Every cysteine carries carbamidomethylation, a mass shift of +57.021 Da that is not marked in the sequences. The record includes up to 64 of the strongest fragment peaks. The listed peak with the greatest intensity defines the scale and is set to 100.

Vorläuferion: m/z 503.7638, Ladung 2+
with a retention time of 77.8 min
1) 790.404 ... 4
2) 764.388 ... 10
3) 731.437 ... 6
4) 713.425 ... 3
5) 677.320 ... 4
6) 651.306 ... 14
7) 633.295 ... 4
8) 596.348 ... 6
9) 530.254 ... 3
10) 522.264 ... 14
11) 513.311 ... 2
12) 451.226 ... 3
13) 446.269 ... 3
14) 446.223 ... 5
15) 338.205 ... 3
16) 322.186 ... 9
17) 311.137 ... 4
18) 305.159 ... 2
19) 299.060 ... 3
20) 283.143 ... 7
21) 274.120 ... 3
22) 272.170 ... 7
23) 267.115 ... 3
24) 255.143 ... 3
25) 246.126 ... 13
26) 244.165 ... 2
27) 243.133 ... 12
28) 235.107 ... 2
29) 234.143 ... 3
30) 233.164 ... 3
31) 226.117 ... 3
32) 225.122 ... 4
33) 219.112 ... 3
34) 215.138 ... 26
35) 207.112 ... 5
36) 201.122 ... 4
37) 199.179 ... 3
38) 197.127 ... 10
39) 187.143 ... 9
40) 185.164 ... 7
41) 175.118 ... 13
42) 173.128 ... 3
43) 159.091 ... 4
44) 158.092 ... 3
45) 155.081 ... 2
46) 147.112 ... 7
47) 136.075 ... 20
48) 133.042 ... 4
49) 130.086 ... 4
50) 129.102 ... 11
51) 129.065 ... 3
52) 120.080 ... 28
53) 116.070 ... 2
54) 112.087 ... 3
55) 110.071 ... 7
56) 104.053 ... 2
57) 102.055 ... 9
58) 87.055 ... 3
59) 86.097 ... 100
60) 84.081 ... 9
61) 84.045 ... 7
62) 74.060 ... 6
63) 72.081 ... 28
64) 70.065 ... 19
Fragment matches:
175.118,y(1) +R
322.186,y(2) +F
451.226,y(3) +E
522.264,y(4) +A
651.306,y(5) +E
764.388,y(6) +L
243.133,b(2) +EL
158.092,y(1)-NH3
305.159,y(2)-NH3
633.295,y(5)-H2O
225.122,b(2)-H2O
338.205,b(3)-H2O
102.055,a(1)
215.138,a(2)
84.045,Imm-E-H2O
86.097,Imm-L/I
112.087,Imm-R-NH3
120.080,Imm-F
First choice: ELLEAEFR
Estimated probability: 0.99
Modifications: none | Elemental formula: C45H71N11O15 | Calculated mass: 1005.5131 Da | Error: -0.1 ppm | Bonds covered: 6 of 7 | Protein match: Exocyst complex component 7 (EXOC7, A0A671XPM6) | Neutral mass: 1005.513 Da | Stretches of unproven order: E1-L2

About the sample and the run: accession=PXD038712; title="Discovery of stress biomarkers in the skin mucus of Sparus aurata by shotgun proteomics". Taxonomy: Sparus aurata. Sample conditions: material: skin mucus; treatment: repeated net-handling. Enzyme: trypsin. The mass spectrometer used for acquisition was Q Exactive.